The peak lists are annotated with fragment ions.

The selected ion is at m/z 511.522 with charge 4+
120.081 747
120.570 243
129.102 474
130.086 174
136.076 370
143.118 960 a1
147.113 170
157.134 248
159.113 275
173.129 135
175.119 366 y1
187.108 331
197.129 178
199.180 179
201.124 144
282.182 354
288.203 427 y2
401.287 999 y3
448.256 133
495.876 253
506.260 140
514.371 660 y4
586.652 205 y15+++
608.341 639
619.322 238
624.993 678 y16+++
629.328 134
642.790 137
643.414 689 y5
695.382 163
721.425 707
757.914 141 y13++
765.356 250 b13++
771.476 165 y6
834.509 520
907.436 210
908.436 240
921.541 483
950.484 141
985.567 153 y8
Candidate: [Carbamidomethyl]-IDDKDASQKDVQELLLR
Match confidence: weak, 50%
Could also be: IDDK[Carbamidomethyl]DASQKDVQELLLR - very weak, 20%; ID[Carbamidomethyl]DKDASQKDVQELLLR - very weak, 5%; IDD[Carbamidomethyl]KDASQKDVQELLLR - very weak, 5%
Too few site-determining ions to place the modification firmly.
Taxon: Caenorhabditis elegans | Precursor neutral mass: 2042.059 Da

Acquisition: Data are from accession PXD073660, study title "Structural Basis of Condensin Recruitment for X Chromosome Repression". The biological source of the sample is Caenorhabditis elegans. Cleaved with trypsin. Tandem mass spectra were obtained on Orbitrap Ascend.